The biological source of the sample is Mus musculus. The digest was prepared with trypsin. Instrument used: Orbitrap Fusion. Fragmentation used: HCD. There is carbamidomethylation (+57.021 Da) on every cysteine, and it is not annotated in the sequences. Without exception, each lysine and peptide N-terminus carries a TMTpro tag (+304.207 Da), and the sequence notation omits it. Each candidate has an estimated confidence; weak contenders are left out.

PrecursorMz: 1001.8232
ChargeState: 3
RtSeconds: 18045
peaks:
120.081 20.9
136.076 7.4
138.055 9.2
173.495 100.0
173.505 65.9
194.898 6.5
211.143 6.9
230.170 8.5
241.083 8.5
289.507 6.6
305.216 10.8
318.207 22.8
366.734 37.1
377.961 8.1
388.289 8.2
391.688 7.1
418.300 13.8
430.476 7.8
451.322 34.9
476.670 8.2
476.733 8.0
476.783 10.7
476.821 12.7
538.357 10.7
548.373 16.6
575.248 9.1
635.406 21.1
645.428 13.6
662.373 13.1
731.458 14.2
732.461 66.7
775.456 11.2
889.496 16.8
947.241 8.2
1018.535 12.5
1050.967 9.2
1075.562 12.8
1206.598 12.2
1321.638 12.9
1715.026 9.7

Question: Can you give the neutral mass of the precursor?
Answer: 3002.448 Da; that is (m/z − 1.00728) times 3.

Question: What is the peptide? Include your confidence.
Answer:
1. IEDLNEGMDFDTMDIDLPPSK (0.90)

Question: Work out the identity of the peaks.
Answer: 451.322 (y1 +K) | 538.357 (y2 +S) | 635.406 (y3 +P) | 318.207 (y3++) | 732.461 (y4 +P) | 366.734 (y4++) | 418.300 (b1 +I) | 662.373 (b3 +ED) | 775.456 (b4 +L) | 889.496 (b5 +N) | 1018.535 (b6 +E) | 1075.562 (b7 +G) | 1206.598 (b8 +M) | 1321.638 (b9 +D) | 211.143 (internal LP) | 120.081 (immonium F) | 305.216 (tag ion)

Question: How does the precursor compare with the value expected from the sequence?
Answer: The calculated value is m/z 1001.8323, and the resulting error is -9.1 ppm.

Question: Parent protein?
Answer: Cohesin subunit SA-2 (Stag2, O35638), residues 1182 to 1202.